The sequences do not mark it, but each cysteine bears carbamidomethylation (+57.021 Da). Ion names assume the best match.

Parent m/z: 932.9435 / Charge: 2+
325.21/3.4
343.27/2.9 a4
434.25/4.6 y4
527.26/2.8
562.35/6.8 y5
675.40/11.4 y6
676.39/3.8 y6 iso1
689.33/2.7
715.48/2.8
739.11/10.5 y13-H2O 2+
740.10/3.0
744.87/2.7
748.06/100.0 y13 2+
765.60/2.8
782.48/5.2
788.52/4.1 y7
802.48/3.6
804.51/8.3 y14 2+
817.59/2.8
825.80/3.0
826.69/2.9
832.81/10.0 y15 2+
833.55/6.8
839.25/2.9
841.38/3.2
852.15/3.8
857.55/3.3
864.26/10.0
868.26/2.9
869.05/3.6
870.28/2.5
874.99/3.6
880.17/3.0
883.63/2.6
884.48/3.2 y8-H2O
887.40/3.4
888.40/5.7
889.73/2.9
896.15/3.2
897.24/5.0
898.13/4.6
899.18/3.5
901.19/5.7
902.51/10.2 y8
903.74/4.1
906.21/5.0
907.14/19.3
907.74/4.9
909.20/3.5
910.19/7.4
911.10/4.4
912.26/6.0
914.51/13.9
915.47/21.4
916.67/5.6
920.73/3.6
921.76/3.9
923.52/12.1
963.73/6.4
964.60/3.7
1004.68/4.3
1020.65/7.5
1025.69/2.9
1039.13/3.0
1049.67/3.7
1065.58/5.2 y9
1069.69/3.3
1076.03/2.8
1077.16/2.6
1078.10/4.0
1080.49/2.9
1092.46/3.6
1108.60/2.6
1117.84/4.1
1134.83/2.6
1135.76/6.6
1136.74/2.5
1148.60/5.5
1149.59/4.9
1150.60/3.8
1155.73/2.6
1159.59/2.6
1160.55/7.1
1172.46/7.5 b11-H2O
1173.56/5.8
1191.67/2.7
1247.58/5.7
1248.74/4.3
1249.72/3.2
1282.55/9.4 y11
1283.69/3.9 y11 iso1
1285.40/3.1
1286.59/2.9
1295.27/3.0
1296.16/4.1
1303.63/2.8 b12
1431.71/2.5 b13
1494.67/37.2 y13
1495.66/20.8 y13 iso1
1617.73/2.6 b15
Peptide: EAGLPDGCYNIIQGETK (confidence 99%)
Modified residues: only the fixed ones; Theoretical neutral mass: 1863.8673 Da; Share of listed intensity explained: 42%; Cleavages seen: 11 of 16; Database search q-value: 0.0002; Measured neutral mass: 1863.872 Da

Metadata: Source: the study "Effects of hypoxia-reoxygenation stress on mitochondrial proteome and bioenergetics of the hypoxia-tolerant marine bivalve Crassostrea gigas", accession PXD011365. The specimen is from Magallana gigas. Sample conditions: material: gill mitochondria; extract: phosphoprotein-enriched mitochondrial proteins. The proteins were cleaved with trypsin. Fragments were measured at unit resolution, so match them within 0.5 m/z.